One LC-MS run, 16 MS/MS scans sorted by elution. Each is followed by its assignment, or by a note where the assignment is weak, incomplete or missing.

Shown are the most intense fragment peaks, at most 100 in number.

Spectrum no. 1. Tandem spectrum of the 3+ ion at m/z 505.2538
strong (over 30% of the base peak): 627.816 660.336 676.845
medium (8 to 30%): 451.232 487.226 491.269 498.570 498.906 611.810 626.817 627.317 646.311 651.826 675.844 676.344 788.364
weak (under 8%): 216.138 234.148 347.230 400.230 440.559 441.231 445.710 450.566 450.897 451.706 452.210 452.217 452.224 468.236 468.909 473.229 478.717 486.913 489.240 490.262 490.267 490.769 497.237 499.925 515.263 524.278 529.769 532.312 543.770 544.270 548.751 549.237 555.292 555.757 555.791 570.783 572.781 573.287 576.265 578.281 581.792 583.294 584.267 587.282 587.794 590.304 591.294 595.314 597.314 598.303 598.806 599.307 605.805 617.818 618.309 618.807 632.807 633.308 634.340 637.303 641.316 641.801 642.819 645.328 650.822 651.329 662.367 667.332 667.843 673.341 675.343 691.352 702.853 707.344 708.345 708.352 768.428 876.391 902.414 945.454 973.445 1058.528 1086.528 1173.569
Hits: {"GHPGAQYRDNALSK": 0.99}
Formula: C64H100N22O21 | Monoisotopic mass: 1512.7433 Da | Mass error: -2.5 ppm | Precursor neutral mass: 1512.740 Da | Order not shown by the fragments: G1-H2, A5-D9, S13-K14
Assignments: 234.15 (y2) | 347.23 (y3) | 532.31 (y5) | 583.29 (y10^2) | 611.81 (y11^2) | 660.34 (y12^2) | 440.56 (y12^3) | 548.75 (b10^2) | 584.27 (b11^2) | 216.14 (y2-H2O) | 651.33 (y12-H2O^2) | 651.83 (y12-NH3^2) | 549.24 (int. YRDN) | 673.34 (int. PGAQYR)

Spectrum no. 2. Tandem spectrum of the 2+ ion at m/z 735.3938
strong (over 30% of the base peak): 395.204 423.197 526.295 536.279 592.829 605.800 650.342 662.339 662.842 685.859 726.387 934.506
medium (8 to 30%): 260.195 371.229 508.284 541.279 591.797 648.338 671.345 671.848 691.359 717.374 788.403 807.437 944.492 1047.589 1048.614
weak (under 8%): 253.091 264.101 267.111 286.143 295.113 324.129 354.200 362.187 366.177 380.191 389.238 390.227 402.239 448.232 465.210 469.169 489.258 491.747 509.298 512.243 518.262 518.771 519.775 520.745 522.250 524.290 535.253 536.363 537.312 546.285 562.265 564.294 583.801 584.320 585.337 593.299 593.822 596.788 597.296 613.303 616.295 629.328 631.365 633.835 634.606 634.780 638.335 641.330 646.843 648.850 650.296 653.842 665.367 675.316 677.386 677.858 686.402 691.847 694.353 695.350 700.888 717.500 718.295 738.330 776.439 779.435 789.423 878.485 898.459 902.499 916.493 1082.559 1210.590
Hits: {"VADHIGTIHHEIK": 0.70, "VADHLGTIHHEIK": 0.25}
Precursor neutral mass: 1468.773 Da
Assignments (best match): 260.20 (y2) | 389.24 (y3) | 526.30 (y4) | 776.44 (y6) | 934.51 (y8) | 1047.59 (y9) | 592.83 (y10^2) | 650.34 (y11^2) | 685.86 (y12^2) | 423.20 (b4) | 536.28 (b5) | 593.30 (b6) | 694.35 (b7) | 807.44 (b8) | 944.49 (b9) | 541.28 (b10^2) | 1210.59 (b11) | 605.80 (b11^2) | 662.34 (b12^2) | 371.23 (y3-H2O) | 508.28 (y4-H2O) | 916.49 (y8-H2O) | 584.32 (y10-NH3^2) | 641.33 (y11-H2O^2) | 789.42 (b8-H2O) | 596.79 (b11-H2O^2) | 395.20 (a4) | 779.44 (a8) | 726.39 (prec-H2O^2) | 253.09 (int. DH) | 324.13 (int. ADH) | 366.18 (int. DHI) | 380.19 (int. HEI) | 489.26 (int. TIHH) | 662.84 (b12^2 13C)

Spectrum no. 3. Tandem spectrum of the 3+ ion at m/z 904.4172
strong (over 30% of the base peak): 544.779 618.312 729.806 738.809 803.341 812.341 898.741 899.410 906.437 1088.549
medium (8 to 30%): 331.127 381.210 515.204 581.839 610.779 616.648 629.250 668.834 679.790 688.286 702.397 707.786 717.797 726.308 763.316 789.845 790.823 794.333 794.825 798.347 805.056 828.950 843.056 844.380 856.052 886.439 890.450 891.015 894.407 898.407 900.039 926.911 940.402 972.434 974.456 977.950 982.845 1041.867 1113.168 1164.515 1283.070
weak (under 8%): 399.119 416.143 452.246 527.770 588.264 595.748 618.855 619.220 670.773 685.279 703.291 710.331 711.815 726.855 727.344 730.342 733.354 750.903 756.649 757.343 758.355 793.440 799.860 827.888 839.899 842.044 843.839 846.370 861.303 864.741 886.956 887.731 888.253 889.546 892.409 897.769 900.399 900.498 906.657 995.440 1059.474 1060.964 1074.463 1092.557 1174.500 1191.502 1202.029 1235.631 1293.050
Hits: {"ANDDVNKSQSSNDTFPTGMHIAAYK": 0.99}
Formula: C114H175N33O42S | Monoisotopic mass: 2710.2293 Da | Mass error: +0.2 ppm | From protein: Fumarate hydratase class II (fumC, A0ABY0LU02) | Position in protein: 131-155 | Precursor neutral mass: 2710.230 Da | Order not shown by the fragments: A1-D4, S11-D13, P16-T17, G18-M19, H20-I21, A23-Y24
Assignments: 381.21 (y3) | 452.25 (y4) | 702.40 (y6) | 890.45 (y8) | 1088.55 (y10) | 544.78 (y10^2) | 1235.63 (y11) | 618.31 (y11^2) | 668.83 (y12^2) | 977.95 (y18^2) | 416.14 (b4) | 515.20 (b5) | 629.25 (b6) | 757.34 (b7) | 844.38 (b8) | 972.43 (b9) | 1059.47 (b10) | 688.29 (b13^2) | 738.81 (b14^2) | 812.34 (b15^2) | 1283.07 (b24^2) | 974.46 (y9-NH3) | 399.12 (b4-NH3) | 729.81 (b14-H2O^2) | 803.34 (b15-H2O^2) | 898.41 (prec-H2O^3) | 898.74 (prec-NH3^3)

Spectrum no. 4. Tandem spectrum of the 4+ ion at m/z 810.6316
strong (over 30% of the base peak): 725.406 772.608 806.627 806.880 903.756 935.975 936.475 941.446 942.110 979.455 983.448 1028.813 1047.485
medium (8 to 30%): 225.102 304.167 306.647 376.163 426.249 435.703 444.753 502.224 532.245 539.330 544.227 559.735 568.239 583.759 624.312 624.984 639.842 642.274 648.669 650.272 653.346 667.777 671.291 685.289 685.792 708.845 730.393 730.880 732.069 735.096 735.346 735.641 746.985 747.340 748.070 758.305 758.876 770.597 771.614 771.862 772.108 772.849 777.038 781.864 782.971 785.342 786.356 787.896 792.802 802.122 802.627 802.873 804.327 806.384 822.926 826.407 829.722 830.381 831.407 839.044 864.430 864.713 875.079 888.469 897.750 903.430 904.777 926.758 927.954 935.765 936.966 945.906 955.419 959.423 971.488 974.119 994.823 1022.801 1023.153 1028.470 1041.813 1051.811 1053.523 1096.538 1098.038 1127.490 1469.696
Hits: {"VGFNNSEYHSYAPEANKNTDLYWLAAHK": 0.99}
Formula: C147H207N39O45 | Monoisotopic mass: 3238.5108 Da | Mass error: -4.2 ppm | Precursor neutral mass: 3238.497 Da | Order not shown by the fragments: S6-E7, P13-E14, A15-N16, K17-D20, A25-K28
Assignments: 426.25 (y4) | 539.33 (y5) | 725.41 (y6) | 888.47 (y7) | 730.39 (y12^2) | 822.93 (y14^2) | 935.98 (y16^2) | 624.31 (y16^3) | 971.49 (y17^2) | 1096.54 (y19^2) | 777.04 (y20^3) | 831.41 (y21^3) | 903.43 (y23^3) | 941.45 (y24^3) | 979.46 (y25^3) | 1028.47 (y26^3) | 771.61 (y26^4) | 1047.49 (y27^3) | 304.17 (b3) | 532.25 (b5) | 568.24 (b10^2) | 685.29 (b12^2) | 746.99 (b20^3) | 839.04 (b22^3) | 559.74 (b10-NH3^2) | 945.91 (b17-H2O^2) | 1469.70 (b26-H2O^2) | 806.38 (prec-NH3^4) | 376.16 (int. FNN) | 685.79 (b12^2 13C) | 771.86 (y26^4 13C) | 772.11 (y26^4 13C2) | 936.48 (y16^2 13C)

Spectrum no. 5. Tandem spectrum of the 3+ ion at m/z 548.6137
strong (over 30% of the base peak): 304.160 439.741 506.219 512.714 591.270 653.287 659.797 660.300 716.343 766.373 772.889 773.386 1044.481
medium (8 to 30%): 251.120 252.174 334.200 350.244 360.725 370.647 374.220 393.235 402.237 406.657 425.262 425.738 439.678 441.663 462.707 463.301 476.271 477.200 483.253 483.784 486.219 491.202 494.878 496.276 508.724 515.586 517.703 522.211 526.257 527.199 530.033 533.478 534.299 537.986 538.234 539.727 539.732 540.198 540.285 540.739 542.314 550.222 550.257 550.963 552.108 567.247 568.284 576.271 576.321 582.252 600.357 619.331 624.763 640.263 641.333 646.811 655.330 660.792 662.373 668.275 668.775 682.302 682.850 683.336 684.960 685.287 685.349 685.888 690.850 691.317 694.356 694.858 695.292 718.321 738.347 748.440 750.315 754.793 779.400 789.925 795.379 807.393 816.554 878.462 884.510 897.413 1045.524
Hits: {"VLIHHFMLFSDER": 0.99}
Formula: C76H114N20O19S | Monoisotopic mass: 1642.8290 Da | Mass error: -5.9 ppm | Precursor neutral mass: 1642.819 Da | Order not shown by the fragments: S10-D11, E12-R13
Assignments: 304.16 (y2) | 506.22 (y4) | 653.29 (y5) | 766.37 (y6) | 897.41 (y7) | 1044.48 (y8) | 591.27 (y9^2) | 659.80 (y10^2) | 716.34 (y11^2) | 772.89 (y12^2) | 463.30 (b4) | 600.36 (b5) | 374.22 (b6^2) | 878.46 (b7) | 439.74 (b7^2) | 496.28 (b8^2) | 773.39 (y12^2 13C)

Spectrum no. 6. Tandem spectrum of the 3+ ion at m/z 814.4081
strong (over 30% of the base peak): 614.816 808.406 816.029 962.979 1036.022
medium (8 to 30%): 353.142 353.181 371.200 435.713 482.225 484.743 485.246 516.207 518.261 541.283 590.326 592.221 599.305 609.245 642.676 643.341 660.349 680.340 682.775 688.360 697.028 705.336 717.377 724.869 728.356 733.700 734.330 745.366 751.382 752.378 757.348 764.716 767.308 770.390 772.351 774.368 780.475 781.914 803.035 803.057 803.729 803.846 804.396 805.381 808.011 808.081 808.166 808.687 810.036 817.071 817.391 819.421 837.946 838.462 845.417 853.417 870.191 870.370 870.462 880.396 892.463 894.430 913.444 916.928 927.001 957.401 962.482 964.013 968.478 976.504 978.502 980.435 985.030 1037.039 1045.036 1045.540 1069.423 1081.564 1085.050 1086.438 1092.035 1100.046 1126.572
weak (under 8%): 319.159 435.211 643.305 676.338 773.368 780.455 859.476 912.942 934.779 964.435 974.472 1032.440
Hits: {"ELQFVSKPDKFEILNHYYGN": 0.99}
Formula: C114H165N27O33 | Monoisotopic mass: 2440.2063 Da | Mass error: -1.6 ppm | Precursor neutral mass: 2440.202 Da | Order not shown by the fragments: E1-L2, S6-K7, P8-F11, N15-H16, G19-N20
Assignments: 353.14 (y3) | 516.21 (y4) | 767.31 (y6) | 880.40 (y7) | 805.38 (y13^2) | 912.94 (y15^2) | 962.48 (y16^2) | 1036.02 (y17^2) | 1100.05 (y18^2) | 733.70 (y18^3) | 371.20 (b3) | 518.26 (b4) | 660.35 (b11^2) | 724.87 (b12^2) | 837.95 (b14^2) | 1045.04 (b17^2) | 1126.57 (b18^2) | 353.18 (b3-H2O) | 808.41 (prec-H2O^3) | 962.98 (y16^2 13C) | 1045.54 (b17^2 13C)

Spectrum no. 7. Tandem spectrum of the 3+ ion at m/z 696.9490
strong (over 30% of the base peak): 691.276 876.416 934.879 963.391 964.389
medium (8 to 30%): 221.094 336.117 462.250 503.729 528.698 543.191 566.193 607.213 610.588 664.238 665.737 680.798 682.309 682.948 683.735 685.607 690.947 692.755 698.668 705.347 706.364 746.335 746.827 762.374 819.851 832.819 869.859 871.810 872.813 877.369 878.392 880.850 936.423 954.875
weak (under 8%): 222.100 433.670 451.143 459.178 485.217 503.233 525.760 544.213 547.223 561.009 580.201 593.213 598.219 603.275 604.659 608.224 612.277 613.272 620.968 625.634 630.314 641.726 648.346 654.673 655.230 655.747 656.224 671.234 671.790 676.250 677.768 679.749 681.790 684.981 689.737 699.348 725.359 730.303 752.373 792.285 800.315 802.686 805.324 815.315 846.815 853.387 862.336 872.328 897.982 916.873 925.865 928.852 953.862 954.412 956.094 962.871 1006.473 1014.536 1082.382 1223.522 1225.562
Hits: {"YGDDFMHSMENGGWDLSK": 0.99}
Formula: C90H125N23O31S2 | Monoisotopic mass: 2087.8353 Da | Mass error: -4.9 ppm | Precursor neutral mass: 2087.825 Da | Order not shown by the fragments: S8-M9, G13-W14, L16-K18
Assignments: 462.25 (y4) | 705.35 (y6) | 762.37 (y7) | 876.42 (y8) | 503.23 (y9^2) | 1223.52 (y11) | 612.28 (y11^2) | 680.80 (y12^2) | 819.85 (y14^2) | 877.37 (y15^2) | 934.88 (y16^2) | 963.39 (y17^2) | 221.09 (b2) | 336.12 (b3) | 451.14 (b4) | 598.22 (b5) | 607.21 (b10^2) | 664.24 (b11^2) | 692.76 (b12^2) | 871.81 (b15^2) | 630.31 (y5-H2O) | 603.28 (y11-H2O^2) | 671.79 (y12-H2O^2) | 925.87 (y16-H2O^2) | 954.88 (y17-NH3^2) | 580.20 (b5-H2O) | 655.23 (b11-H2O^2) | 683.74 (b12-H2O^2) | 962.87 (b17-H2O^2) | 690.95 (prec-H2O^3) | 691.28 (prec-NH3^3)

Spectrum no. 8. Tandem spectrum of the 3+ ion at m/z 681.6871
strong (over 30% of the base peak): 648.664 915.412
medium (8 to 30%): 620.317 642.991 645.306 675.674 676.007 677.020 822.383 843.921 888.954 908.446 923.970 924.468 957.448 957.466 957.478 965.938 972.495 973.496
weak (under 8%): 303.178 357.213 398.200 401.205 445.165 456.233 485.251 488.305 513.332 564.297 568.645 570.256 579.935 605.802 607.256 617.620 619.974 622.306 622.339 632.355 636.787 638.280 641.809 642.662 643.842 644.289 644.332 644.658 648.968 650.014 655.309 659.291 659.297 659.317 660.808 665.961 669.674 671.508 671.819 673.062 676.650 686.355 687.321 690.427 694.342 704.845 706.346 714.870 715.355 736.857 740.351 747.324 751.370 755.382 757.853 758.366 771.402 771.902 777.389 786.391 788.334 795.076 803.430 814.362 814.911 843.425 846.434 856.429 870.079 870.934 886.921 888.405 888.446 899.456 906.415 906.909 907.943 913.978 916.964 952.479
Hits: {"VPASFLQEHDNAVFILDK": 0.90}
Formula: C94H143N23O28 | Monoisotopic mass: 2042.0473 Da | Mass error: -3.8 ppm | Precursor neutral mass: 2042.039 Da | Order not shown by the fragments: S4-F5, Q7-A12, I15-K18
Assignments: 488.31 (y4) | 714.87 (y12^2) | 771.40 (y13^2) | 888.45 (y15^2) | 923.97 (y16^2) | 972.50 (y17^2) | 648.66 (y17^3) | 655.31 (b12^2) | 704.85 (b13^2) | 357.21 (y3-H2O) | 706.35 (y12-NH3^2) | 675.67 (prec-H2O^3) | 676.01 (prec-NH3^3) | 771.90 (y13^2 13C) | 888.95 (y15^2 13C) | 924.47 (y16^2 13C)

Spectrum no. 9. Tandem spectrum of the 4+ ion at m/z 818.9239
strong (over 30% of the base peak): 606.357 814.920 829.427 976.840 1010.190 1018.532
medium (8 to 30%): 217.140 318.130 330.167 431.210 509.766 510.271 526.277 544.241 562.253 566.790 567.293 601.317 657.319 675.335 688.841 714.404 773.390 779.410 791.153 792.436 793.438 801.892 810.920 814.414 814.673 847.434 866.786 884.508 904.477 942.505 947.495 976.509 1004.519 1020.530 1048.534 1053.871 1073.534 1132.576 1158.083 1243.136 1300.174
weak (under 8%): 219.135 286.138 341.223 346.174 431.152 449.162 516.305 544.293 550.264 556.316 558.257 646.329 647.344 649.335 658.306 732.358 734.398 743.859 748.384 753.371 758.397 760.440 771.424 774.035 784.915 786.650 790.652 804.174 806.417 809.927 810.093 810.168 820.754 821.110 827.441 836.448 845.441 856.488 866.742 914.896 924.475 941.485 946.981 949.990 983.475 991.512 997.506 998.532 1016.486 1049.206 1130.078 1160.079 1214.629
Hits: {"IMTSELLGLGLIDKADVQNENPEWPAYKK": 0.50, "IMTSELLGLGLLDKADVQNENPEWPAYKK": 0.50}
Precursor neutral mass: 3271.666 Da
Assignments (best match): 606.36 (y5) | 792.44 (y6) | 1018.53 (y8) | 509.77 (y8^2) | 1132.58 (y9) | 566.79 (y9^2) | 801.89 (y13^2) | 1016.49 (y17^2) | 1158.08 (y20^2) | 1214.63 (y21^2) | 810.09 (y21^3) | 1243.14 (y22^2) | 866.79 (y23^3) | 904.48 (y24^3) | 947.50 (y25^3) | 976.51 (y26^3) | 1010.19 (y27^3) | 1053.87 (y28^3) | 790.65 (y28^4) | 346.17 (b3) | 562.25 (b5) | 675.34 (b6) | 845.44 (b8) | 544.24 (b5-H2O) | 657.32 (b6-H2O) | 827.44 (b8-H2O) | 734.40 (b14-NH3^2) | 217.14 (a2) | 647.34 (a6) | 814.41 (prec-H2O^4) | 814.67 (prec-NH3^4) | 286.14 (int. ADV) | 318.13 (int. TSE) | 330.17 (int. SEL) | 431.21 (int. TSEL) | 814.92 (prec-NH3^4 13C)

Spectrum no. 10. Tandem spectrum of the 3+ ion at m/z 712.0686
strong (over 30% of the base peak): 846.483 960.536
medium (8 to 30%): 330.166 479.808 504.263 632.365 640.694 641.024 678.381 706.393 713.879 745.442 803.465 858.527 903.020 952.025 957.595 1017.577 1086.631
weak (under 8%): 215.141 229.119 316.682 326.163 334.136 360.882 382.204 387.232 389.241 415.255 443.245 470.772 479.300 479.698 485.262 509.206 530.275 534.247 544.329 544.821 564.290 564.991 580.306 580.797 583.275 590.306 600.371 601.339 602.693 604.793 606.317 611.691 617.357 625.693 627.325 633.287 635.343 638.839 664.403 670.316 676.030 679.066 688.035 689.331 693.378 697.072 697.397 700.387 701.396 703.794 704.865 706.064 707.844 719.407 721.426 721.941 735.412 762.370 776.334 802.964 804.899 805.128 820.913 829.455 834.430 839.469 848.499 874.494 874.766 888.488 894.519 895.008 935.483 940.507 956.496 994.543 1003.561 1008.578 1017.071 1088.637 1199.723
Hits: {"TLDLSYNKIEVLIKDLEK": 0.99}
Formula: C97H164N22O31 | Monoisotopic mass: 2133.1933 Da | Mass error: -4.4 ppm | Precursor neutral mass: 2133.184 Da | Order not shown by the fragments: L16-E17
Assignments: 389.24 (y3) | 504.26 (y4) | 632.37 (y5) | 316.68 (y5^2) | 745.44 (y6) | 858.53 (y7) | 957.60 (y8) | 479.30 (y8^2) | 1086.63 (y9) | 1199.72 (y10) | 600.37 (y10^2) | 664.40 (y11^2) | 721.43 (y12^2) | 802.96 (y13^2) | 846.48 (y14^2) | 903.02 (y15^2) | 960.54 (y16^2) | 640.69 (y16^3) | 1017.07 (y17^2) | 678.38 (y17^3) | 215.14 (b2) | 330.17 (b3) | 443.25 (b4) | 530.28 (b5) | 935.48 (b8) | 638.84 (b11^2) | 994.54 (b17^2) | 894.52 (y15-NH3^2) | 952.03 (y16-NH3^2) | 1008.58 (y17-NH3^2) | 580.31 (b10-H2O^2) | 580.80 (b10-NH3^2) | 415.26 (a4) | 706.06 (prec-H2O^3) | 706.39 (prec-NH3^3) | 229.12 (int. LD) | 641.02 (y16^3 13C) | 1017.58 (y17^2 13C)

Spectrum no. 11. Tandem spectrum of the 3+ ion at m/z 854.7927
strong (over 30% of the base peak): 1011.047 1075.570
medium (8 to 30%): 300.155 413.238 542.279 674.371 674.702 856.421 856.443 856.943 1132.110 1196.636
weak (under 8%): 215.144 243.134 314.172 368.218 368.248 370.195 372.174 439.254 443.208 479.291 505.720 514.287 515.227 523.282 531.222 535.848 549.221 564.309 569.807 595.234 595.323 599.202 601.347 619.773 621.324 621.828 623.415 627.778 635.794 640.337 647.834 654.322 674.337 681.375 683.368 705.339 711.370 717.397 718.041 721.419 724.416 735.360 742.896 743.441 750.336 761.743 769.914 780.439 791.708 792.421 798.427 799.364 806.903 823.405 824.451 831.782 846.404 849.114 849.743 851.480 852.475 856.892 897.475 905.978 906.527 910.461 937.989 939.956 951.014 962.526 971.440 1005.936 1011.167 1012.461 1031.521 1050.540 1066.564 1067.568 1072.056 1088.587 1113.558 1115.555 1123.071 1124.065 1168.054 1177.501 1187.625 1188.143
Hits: {"AVELEPLVVEELGDYGKELFGKK": 0.99}
Formula: C118H188N26O37 | Monoisotopic mass: 2561.3629 Da | Mass error: -2.6 ppm | Precursor neutral mass: 2561.356 Da | Order not shown by the fragments: A1-V2, E10-L12, G13-Y15, G16-K17, E18-L19, F20-K23
Assignments: 479.29 (y4) | 721.42 (y6) | 906.53 (y8) | 621.32 (y11^2) | 806.90 (y14^2) | 856.44 (y15^2) | 905.98 (y16^2) | 962.53 (y17^2) | 1011.05 (y18^2) | 1075.57 (y19^2) | 1132.11 (y20^2) | 1196.64 (y21^2) | 300.16 (b3) | 413.24 (b4) | 542.28 (b5) | 851.48 (b8) | 897.48 (y16-NH3^2) | 1066.56 (y19-H2O^2) | 1187.63 (y21-H2O^2) | 514.29 (a5) | 849.11 (prec-NH3^3) | 243.13 (int. EL) | 372.17 (int. ELE) | 439.25 (int. EPLV) | 856.94 (y15^2 13C)

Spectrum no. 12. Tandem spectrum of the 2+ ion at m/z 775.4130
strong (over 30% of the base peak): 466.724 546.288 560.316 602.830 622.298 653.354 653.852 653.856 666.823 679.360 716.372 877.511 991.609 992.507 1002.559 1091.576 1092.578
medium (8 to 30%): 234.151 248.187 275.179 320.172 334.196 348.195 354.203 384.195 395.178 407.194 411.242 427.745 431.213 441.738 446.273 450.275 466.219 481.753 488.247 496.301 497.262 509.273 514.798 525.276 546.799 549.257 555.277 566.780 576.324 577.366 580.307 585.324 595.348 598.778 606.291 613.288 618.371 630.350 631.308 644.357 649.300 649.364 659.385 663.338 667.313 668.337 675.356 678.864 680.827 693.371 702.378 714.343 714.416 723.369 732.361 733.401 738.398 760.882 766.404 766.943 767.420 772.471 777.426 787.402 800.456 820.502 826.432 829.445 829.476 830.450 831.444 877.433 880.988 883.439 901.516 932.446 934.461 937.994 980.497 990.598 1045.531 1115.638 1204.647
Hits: {"FSEALTELVNLWK": 0.90}
Formula: C73H112N16O21 | Monoisotopic mass: 1548.8188 Da | Mass error: -4.7 ppm | Precursor neutral mass: 1548.811 Da | Order not shown by the fragments: F1-A4, L11-K13
Assignments: 446.27 (y3) | 560.32 (y4) | 659.39 (y5) | 772.47 (y6) | 901.52 (y7) | 1002.56 (y8) | 1115.64 (y9) | 585.32 (y10-NH3^2) | 649.36 (y11-H2O^2) | 693.37 (y12-NH3^2) | 631.31 (b6-H2O) | 766.40 (prec-H2O^2)

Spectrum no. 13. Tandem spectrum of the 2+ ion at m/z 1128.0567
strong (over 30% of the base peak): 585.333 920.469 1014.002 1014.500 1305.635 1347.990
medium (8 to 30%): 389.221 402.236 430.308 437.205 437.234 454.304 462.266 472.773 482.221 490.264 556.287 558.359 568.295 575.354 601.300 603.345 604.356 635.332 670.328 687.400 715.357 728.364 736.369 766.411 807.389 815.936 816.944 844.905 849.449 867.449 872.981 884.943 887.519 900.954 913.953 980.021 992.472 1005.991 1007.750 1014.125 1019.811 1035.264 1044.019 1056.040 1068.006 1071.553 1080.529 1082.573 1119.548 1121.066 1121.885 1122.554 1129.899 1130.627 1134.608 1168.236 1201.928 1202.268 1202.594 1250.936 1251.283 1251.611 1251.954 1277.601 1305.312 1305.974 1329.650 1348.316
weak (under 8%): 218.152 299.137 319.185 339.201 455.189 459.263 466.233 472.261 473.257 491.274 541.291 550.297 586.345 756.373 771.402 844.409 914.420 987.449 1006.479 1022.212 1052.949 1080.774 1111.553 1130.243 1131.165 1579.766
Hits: {"DIPELFNYETILHNSFFR": 0.99}
Formula: C106H151N25O30 | Monoisotopic mass: 2254.1059 Da | Mass error: -3.1 ppm | Precursor neutral mass: 2254.099 Da | Order not shown by the fragments: D1-I2, P3-E4, N7-Y8, T10-I11, S15-R18
Assignments: 556.29 (y4) | 670.33 (y5) | 807.39 (y6) | 920.47 (y7) | 1134.61 (y9) | 844.41 (y13^2) | 900.95 (y14^2) | 1014.00 (y16^2) | 568.30 (b5) | 715.36 (b6) | 992.47 (b8) | 437.21 (b4-H2O) | 1119.55 (prec-NH3^2) | 844.91 (y13^2 13C) | 1014.50 (y16^2 13C)

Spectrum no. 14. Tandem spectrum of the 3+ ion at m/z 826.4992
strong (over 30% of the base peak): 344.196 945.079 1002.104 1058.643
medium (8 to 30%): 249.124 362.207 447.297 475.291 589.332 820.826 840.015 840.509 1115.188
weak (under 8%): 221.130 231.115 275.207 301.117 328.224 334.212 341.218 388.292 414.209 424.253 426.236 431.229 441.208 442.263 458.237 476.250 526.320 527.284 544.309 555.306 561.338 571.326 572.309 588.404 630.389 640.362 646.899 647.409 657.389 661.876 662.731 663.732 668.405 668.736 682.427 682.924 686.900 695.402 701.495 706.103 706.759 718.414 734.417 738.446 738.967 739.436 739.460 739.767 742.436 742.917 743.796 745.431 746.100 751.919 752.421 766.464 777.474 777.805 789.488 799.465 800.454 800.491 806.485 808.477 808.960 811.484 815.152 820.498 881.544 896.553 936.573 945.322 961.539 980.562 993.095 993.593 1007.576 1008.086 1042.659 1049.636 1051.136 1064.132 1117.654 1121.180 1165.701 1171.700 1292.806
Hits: {"FTILNPLTTIAHINNILSIIKK": 0.99}
Formula: C116H197N29O30 | Monoisotopic mass: 2476.4781 Da | Mass error: -0.9 ppm | Precursor neutral mass: 2476.476 Da | Order not shown by the fragments: N14-I16, S18-I19
Assignments: 275.21 (y2) | 388.29 (y3) | 588.40 (y5) | 701.50 (y6) | 1042.66 (y9) | 1292.81 (y11) | 646.90 (y11^2) | 682.43 (y12^2) | 738.97 (y13^2) | 789.49 (y14^2) | 840.02 (y15^2) | 896.55 (y16^2) | 945.08 (y17^2) | 1002.10 (y18^2) | 1058.64 (y19^2) | 706.10 (y19^3) | 1115.19 (y20^2) | 743.80 (y20^3) | 1165.70 (y21^2) | 777.47 (y21^3) | 249.12 (b2) | 362.21 (b3) | 475.29 (b4) | 589.33 (b5) | 799.47 (b7) | 661.88 (b12^2) | 718.41 (b13^2) | 936.57 (y17-NH3^2) | 993.10 (y18-H2O^2) | 993.59 (y18-NH3^2) | 1049.64 (y19-H2O^2) | 231.12 (b2-H2O) | 344.20 (b3-H2O) | 571.33 (b5-H2O) | 572.31 (b5-NH3) | 980.56 (b18-NH3^2) | 221.13 (a2) | 334.21 (a3) | 447.30 (a4) | 561.34 (a5) | 820.50 (prec-H2O^3) | 820.83 (prec-NH3^3) | 328.22 (int. TIL) | 341.22 (int. ILN) | 426.24 (int. NPLT) | 442.26 (int. TILN) | 526.32 (int. PLTTI) | 682.92 (y12^2 13C) | 777.81 (y21^3 13C) | 840.51 (y15^2 13C)

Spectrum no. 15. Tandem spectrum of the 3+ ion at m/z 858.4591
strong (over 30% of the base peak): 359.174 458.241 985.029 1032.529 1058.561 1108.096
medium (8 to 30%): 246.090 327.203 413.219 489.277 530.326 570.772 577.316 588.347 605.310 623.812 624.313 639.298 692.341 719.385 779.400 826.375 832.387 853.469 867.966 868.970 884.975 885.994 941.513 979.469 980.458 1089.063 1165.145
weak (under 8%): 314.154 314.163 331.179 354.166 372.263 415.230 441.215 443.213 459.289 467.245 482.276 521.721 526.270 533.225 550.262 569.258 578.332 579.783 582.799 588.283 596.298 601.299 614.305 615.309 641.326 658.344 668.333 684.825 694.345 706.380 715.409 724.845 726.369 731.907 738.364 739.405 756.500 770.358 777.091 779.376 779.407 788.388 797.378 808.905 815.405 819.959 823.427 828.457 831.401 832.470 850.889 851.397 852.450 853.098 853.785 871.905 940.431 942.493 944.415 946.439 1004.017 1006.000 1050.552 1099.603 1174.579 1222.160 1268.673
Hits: {"MNIVFSLDQIQEAAEQIIASKPK": 0.98}
Formula: C114H189N29O36S | Monoisotopic mass: 2572.3571 Da | Mass error: -0.6 ppm | Precursor neutral mass: 2572.355 Da | Order not shown by the fragments: M1-N2, D8-E12, A13-Q16, K21-K23
Assignments: 372.26 (y3) | 459.29 (y4) | 530.33 (y5) | 756.50 (y7) | 578.33 (y11^2) | 884.98 (y16^2) | 941.51 (y17^2) | 985.03 (y18^2) | 1058.56 (y19^2) | 1108.10 (y20^2) | 246.09 (b2) | 359.17 (b3) | 458.24 (b4) | 605.31 (b5) | 692.34 (b6) | 441.22 (b4-NH3) | 588.28 (b5-NH3) | 788.39 (b7-NH3) | 331.18 (a3) | 577.32 (a5) | 852.45 (prec-H2O^3) | 327.20 (int. NIV)

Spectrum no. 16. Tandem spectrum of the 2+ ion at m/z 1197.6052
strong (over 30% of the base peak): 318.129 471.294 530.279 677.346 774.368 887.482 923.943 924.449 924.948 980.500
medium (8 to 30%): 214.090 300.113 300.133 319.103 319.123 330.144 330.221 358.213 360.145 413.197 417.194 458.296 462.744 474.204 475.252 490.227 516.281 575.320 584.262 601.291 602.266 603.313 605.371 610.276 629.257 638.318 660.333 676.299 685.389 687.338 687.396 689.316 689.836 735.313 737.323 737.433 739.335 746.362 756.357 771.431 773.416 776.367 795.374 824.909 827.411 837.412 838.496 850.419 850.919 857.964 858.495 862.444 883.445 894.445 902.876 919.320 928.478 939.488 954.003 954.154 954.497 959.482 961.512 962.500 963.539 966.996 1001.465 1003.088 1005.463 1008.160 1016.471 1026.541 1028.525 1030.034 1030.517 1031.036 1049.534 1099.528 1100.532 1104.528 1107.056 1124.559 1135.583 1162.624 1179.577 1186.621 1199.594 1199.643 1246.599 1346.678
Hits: {"GADVFIGLSSGDILSPEMLLTMK": 0.90}
Formula: C106H176N24O34S2 | Monoisotopic mass: 2393.2222 Da | Mass error: -11.0 ppm | Precursor neutral mass: 2393.196 Da | Order not shown by the fragments: G1-V4, S9-I13, P16-M18, L19-K23
Assignments: 605.37 (y5) | 962.50 (y8) | 1049.53 (y9) | 1162.62 (y10) | 1026.54 (y19^2) | 490.23 (b5) | 603.31 (b6) | 660.33 (b7) | 773.42 (b8) | 475.25 (y4-NH3) | 575.32 (a6)

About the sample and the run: The material is from Flavobacterium sp. F52. Recorded for this sample: strain: DSM2064 (UW101); material: whole cells; medium: minimal A medium with glucose. Proteolytic enzyme: trypsin. The instrument used was Orbitrap Fusion.